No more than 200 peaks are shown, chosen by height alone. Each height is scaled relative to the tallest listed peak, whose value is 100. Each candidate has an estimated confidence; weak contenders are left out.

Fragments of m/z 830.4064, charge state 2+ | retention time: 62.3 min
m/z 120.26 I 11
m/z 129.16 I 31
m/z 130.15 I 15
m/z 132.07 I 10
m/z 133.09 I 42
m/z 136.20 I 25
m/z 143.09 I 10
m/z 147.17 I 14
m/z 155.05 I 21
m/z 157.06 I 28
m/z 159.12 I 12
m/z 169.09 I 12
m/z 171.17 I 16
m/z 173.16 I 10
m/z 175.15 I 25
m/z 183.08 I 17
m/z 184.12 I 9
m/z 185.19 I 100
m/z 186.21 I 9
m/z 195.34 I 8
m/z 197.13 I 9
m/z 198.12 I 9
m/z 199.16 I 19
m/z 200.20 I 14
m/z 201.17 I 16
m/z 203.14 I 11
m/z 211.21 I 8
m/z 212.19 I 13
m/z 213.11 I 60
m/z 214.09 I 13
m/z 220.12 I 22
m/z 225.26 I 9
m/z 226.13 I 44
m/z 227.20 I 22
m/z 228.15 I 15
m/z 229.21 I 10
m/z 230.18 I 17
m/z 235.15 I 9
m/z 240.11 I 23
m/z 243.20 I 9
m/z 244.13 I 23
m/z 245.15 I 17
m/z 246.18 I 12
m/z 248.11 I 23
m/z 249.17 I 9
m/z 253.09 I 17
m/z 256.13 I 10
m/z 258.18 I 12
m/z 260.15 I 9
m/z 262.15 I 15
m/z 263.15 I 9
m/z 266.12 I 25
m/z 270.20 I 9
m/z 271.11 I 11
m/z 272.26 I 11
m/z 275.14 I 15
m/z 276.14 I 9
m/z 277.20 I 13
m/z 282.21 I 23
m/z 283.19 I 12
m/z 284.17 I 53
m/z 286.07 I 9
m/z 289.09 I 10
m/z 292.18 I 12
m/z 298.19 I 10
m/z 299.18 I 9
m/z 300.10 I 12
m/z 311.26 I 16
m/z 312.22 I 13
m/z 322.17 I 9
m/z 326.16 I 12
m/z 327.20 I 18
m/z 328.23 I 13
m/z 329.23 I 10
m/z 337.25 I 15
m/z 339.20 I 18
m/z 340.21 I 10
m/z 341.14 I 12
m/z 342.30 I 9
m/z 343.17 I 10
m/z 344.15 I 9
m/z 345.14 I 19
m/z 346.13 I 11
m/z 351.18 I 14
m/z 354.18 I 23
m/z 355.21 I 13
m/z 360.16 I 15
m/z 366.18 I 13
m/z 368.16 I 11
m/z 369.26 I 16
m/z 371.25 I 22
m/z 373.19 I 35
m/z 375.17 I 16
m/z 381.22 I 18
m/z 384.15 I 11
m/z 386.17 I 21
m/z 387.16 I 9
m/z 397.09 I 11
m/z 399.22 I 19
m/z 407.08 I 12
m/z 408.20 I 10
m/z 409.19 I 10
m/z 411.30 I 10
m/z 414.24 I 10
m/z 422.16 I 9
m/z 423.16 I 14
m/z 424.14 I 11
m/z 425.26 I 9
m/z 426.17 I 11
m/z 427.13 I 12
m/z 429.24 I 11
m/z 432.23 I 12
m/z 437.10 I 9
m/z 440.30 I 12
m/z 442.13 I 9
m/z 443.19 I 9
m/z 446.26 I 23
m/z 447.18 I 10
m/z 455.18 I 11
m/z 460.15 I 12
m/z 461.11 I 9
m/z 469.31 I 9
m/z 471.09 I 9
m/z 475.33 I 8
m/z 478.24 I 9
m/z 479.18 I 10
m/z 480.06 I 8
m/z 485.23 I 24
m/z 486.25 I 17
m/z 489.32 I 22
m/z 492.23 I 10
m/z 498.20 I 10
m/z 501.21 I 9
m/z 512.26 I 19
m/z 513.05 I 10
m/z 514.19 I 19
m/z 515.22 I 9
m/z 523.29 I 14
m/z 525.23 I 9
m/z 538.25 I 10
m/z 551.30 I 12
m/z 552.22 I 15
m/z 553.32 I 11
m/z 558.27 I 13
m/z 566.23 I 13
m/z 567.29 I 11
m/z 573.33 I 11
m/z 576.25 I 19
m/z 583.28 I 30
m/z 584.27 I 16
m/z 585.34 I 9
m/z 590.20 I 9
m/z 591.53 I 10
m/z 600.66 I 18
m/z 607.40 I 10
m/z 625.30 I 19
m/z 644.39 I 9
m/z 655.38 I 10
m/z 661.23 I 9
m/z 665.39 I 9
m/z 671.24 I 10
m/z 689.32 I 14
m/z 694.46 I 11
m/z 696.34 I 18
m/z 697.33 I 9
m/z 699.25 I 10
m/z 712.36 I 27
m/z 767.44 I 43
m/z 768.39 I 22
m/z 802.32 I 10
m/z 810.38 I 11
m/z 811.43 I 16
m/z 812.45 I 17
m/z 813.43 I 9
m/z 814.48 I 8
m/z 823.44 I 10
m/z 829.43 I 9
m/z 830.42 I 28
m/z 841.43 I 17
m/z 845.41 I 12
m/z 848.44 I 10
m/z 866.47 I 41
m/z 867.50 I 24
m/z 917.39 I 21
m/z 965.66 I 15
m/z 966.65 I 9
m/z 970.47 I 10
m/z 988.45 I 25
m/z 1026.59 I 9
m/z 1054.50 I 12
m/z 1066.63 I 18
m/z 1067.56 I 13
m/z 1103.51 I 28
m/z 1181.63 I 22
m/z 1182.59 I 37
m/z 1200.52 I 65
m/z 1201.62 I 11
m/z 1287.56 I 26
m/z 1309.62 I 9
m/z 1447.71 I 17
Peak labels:
- 284.17: y2
- 399.22: y3
- 512.26: y4
- 625.30: y5
- 712.36: y6
- 841.43: y7
- 988.45: y8
- 1103.51: y9
- 1200.52: y10
- 1287.56: y11
- 213.11: b2
- 373.19: b3
- 460.15: b4
- 129.16: y1-H2O
- 266.12: y2-H2O
- 442.13: b4-H2O
- 185.19: a2
- 345.14: a3
- 432.23: a4
- 1201.62: y10 M+1
Sequence: LVC(cam)SPDFESLLDHK, very strong
Chemical formula: C73H114N18O24S
Bond coverage: 11 of 13
Protein match: DNA-directed RNA polymerase III subunit RPC4 (POLR3D, P05423)
Residues: 383-396
Organism: Homo sapiens

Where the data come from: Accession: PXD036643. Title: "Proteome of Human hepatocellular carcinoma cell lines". The sample was sourced from Homo sapiens. Recorded for this sample: run type: fraction series; strain: HCCLM3; material: cultured cells; health: hepatocellular carcinoma; medium: DMEM with 10% fetal bovine serum; extract: whole-cell lysate tryptic peptides, high-pH reversed-phase fractionated; fraction: 5. The proteins underwent trypsin digestion. These are HCD spectra acquired on Q Exactive HF. Fragments were measured at unit resolution, so match them within 0.5 m/z.